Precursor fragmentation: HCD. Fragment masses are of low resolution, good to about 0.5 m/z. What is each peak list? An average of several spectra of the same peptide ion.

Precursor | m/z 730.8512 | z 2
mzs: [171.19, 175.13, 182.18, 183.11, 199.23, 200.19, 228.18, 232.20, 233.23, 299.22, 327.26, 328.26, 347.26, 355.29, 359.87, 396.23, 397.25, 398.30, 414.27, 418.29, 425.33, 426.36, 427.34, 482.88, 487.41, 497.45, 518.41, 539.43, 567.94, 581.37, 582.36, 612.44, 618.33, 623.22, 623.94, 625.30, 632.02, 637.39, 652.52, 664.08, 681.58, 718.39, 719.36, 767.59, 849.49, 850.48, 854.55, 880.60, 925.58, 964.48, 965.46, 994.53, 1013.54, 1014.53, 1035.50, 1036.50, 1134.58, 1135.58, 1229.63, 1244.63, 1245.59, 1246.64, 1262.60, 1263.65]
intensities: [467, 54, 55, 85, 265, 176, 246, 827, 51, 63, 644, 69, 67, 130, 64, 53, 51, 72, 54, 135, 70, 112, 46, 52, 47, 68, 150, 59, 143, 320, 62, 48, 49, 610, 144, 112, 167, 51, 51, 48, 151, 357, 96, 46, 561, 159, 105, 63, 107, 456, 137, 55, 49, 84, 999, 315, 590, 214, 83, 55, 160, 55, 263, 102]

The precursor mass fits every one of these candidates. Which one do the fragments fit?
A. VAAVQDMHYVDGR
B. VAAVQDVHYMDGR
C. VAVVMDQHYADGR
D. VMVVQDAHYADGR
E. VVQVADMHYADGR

E, namely VVQVADMHYADGR. Matched b and y ion counts: 7 for A, 6 for B, 11 for C, 10 for D and 25 for E.

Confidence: near certain
Fragment matches: [(175.13, "y1"), (232.20, "y2"), (347.26, "y3"), (418.29, "y4"), (581.37, "y5"), (718.39, "y6"), (359.87, "y6²⁺"), (849.49, "y7"), (425.33, "y7²⁺"), (964.48, "y8"), (482.88, "y8²⁺"), (1035.50, "y9"), (518.41, "y9²⁺"), (1134.58, "y10"), (567.94, "y10²⁺"), (1262.60, "y11"), (632.02, "y11²⁺"), (681.58, "y12²⁺"), (199.23, "b2"), (327.26, "b3"), (426.36, "b4"), (497.45, "b5"), (612.44, "b6"), (880.60, "b8"), (1229.63, "b11"), (1244.63, "y11-H2O"), (1245.59, "y11-NH3"), (182.18, "b2-NH3"), (171.19, "a2"), (299.22, "a3"), (398.30, "a4"), (582.36, "y5 iso1"), (719.36, "y6 iso1"), (850.48, "y7 iso1"), (965.46, "y8 iso1"), (1036.50, "y9 iso1"), (1135.58, "y10 iso1"), (1246.64, "y11-NH3 iso1"), (1263.65, "y11 iso1")]